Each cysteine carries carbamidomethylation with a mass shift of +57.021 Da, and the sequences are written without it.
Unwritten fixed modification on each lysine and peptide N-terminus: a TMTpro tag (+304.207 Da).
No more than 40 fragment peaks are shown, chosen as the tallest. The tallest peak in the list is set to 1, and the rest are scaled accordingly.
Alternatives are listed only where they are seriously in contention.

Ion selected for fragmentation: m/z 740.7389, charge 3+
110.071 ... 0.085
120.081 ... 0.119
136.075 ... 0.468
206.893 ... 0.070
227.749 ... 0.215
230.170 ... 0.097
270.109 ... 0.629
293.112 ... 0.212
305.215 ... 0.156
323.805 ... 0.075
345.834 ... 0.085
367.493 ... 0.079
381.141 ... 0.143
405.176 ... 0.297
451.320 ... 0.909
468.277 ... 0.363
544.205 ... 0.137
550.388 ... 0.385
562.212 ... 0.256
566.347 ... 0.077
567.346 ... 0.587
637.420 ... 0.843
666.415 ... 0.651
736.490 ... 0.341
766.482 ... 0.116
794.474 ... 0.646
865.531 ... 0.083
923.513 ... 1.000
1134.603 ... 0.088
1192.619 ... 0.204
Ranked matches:
1. YVVQEPGDYEVSVK 99%
Mods: only the fixed ones
Elemental formula: C89[13C]14H160N18[15N]4O31
Calculated mass: 2219.1971 Da
Bonds covered: 11 of 13
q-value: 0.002
Species: Homo sapiens
Measured neutral mass: 2219.195 Da
Termini: one end was not made by the enzyme
Order not fixed by the main ion series: P6-D8
Fragment annotation:
110.071 ... 0.085 none
120.081 ... 0.119 none
136.075 ... 0.468 immonium Y
206.893 ... 0.070 none
227.749 ... 0.215 none
230.170 ... 0.097 none
270.109 ... 0.629 int PGD
293.112 ... 0.212 int YE
305.215 ... 0.156 whole tag
323.805 ... 0.075 none
345.834 ... 0.085 none
367.493 ... 0.079 none
381.141 ... 0.143 none
405.176 ... 0.297 none
451.320 ... 0.909 y1
468.277 ... 0.363 b1
544.205 ... 0.137 none
550.388 ... 0.385 y2
562.212 ... 0.256 int PGDYE
566.347 ... 0.077 none
567.346 ... 0.587 b2
637.420 ... 0.843 y3
666.415 ... 0.651 b3
736.490 ... 0.341 y4
766.482 ... 0.116 a4
794.474 ... 0.646 b4
865.531 ... 0.083 y5
923.513 ... 1.000 b5
1134.603 ... 0.088 none
1192.619 ... 0.204 b8

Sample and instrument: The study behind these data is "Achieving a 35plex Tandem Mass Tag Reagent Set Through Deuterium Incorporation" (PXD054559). The sample was sourced from Homo sapiens. Proteins were cut into peptides with trypsin. The fragments were produced by HCD.